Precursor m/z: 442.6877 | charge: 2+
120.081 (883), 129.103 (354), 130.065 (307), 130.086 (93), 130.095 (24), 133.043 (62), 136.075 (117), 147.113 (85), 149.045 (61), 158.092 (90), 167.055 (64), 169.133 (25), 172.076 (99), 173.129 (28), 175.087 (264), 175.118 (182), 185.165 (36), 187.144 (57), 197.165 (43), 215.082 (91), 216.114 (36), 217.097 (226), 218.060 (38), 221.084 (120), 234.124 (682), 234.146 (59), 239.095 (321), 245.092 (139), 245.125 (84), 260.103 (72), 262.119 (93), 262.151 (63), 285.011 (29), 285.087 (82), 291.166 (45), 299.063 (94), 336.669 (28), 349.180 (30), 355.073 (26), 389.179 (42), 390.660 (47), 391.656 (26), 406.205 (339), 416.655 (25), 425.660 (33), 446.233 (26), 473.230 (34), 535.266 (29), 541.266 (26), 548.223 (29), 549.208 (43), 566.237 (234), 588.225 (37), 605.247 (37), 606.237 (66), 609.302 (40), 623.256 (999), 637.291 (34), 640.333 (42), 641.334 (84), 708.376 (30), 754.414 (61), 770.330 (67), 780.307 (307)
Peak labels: imm. F = 120.081 | imm. C(cam) = 133.043 | y(1)-NH3 = 158.092 | y(1) = 175.118 | int(GC[Carbamidomethyl]) = 218.060 | a(2) = 234.124 | b(2)-NH3 = 245.092 | y(2)-NH3 = 245.125 | b(2) = 262.119 | y(2) = 262.151 | y(3) = 349.180 | y(4)-NH3 = 389.179 | y(4) = 406.205 | y(5)-H2O = 548.223 | y(5)-NH3 = 549.208 | y(5) = 566.237 | y(6)-H2O = 605.247 | y(6)-NH3 = 606.237 | y(6) = 623.256 | y(7) = 770.330
Ranking:
1) NFGC[Carbamidomethyl]GSSR | 99%
Calculated mass: 883.3607 Da | Explained intensity: 53% | Bond coverage: 7 of 7 | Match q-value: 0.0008

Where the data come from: Conditions of this sample: organism: Clostridium kluyveri-dominated enrichment culture; material: cell pellet; medium: mineral medium. Digestion was done with trypsin. The instrument in this experiment was Q Exactive; ions were fragmented by HCD.